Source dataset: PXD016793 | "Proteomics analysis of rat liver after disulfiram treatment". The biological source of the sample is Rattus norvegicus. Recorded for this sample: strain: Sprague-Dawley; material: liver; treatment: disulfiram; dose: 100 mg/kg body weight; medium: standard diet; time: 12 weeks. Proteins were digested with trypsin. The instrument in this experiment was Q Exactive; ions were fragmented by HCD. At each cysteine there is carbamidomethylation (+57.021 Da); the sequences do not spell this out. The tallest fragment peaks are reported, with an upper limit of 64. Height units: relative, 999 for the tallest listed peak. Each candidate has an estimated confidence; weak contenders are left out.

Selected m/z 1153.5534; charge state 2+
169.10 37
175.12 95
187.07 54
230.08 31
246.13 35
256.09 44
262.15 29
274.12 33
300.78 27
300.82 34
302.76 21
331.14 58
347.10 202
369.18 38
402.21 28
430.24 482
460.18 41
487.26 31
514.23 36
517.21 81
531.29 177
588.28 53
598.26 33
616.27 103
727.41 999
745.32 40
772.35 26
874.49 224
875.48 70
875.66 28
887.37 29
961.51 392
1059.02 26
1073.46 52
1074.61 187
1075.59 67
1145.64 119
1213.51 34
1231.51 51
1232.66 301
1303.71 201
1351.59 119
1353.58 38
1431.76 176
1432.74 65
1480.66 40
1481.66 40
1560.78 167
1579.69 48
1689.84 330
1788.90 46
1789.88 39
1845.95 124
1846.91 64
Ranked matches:
1) GECLGVEEQASALSFPVTPASR picked at isotope +1 | very likely
Mods: only the fixed ones | Calculated mass: 2304.1056 Da | Intensity explained: 82% | Species: Rattus norvegicus | Observed mass: 2305.092 Da (M+1 peak) | Residues whose order the peaks leave open: G1-E2, P16-V17, P19-A20
Assignments:
* 169.10 = int. PA
* 175.12 = y1
* 187.07 = b2
* 246.13 = int. CL-CO
* 262.15 = y2
* 274.12 = int. CL
* 331.14 = int. CLG
* 347.10 = b3
* 430.24 = y4
* 460.18 = b4
* 517.21 = b5
* 531.29 = y5
* 598.26 = b6-H2O
* 616.27 = b6
* 727.41 = y7
* 745.32 = b7
* 874.49 = y8
* 961.51 = y9
* 1073.46 = b10
* 1074.61 = y10
* 1145.64 = y11
* 1213.51 = b12-H2O
* 1231.51 = b12
* 1232.66 = y12
* 1303.71 = y13
* 1431.76 = y14
* 1560.78 = y15
* 1689.84 = y16
* 1788.90 = y17
* 1845.95 = y18